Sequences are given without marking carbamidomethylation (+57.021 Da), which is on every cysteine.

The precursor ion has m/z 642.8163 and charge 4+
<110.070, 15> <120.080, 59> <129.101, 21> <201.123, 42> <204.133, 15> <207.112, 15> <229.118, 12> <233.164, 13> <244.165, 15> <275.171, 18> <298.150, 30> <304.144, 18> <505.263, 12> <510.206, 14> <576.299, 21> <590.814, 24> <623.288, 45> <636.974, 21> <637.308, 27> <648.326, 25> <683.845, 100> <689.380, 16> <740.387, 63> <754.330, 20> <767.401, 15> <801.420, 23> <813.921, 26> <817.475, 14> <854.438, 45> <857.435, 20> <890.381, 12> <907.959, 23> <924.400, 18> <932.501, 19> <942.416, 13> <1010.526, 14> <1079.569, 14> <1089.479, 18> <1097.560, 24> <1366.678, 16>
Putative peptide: KSM[Oxidation]M[Oxidation]IMTSFIADTFDKIATEAGK - firm, 98%
PTMs: oxidation on M3 and oxidation on M4
Monoisotopic mass: 2567.2321 Da
Error: +1.5 ppm
Intensity explained: 68%
Protein: Histone H2B (TGME49_251870, A0A125YW38)
Position in protein: 48-70
Species: Toxoplasma gondii
Neutral mass: 2567.236 Da
Fragment annotation:
204.133 y2
275.171 y3
505.263 y5
576.299 y6
689.380 y7
817.475 y8
932.501 y9
1079.569 y10
590.814 y11²⁺
648.326 y12²⁺
1366.678 y13
683.845 y13²⁺
740.387 y14²⁺
813.921 y15²⁺
857.435 y16²⁺
907.959 y17²⁺
510.206 b4
623.288 b5
754.330 b6
942.416 b8
1089.479 b9
637.308 b11²⁺
129.101 y1-H2O
924.400 b8-H2O
120.080 F immonium

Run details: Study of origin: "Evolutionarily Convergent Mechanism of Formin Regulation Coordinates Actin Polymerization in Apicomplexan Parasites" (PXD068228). Species sampled: Toxoplasma gondii ME49. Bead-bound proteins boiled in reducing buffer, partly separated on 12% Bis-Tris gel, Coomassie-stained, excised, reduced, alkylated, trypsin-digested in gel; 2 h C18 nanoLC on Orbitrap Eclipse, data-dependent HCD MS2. Sample conditions: strain: ME49; extract: in-gel tryptic digest. Cleavage enzyme: trypsin. Instrument = Orbitrap Eclipse.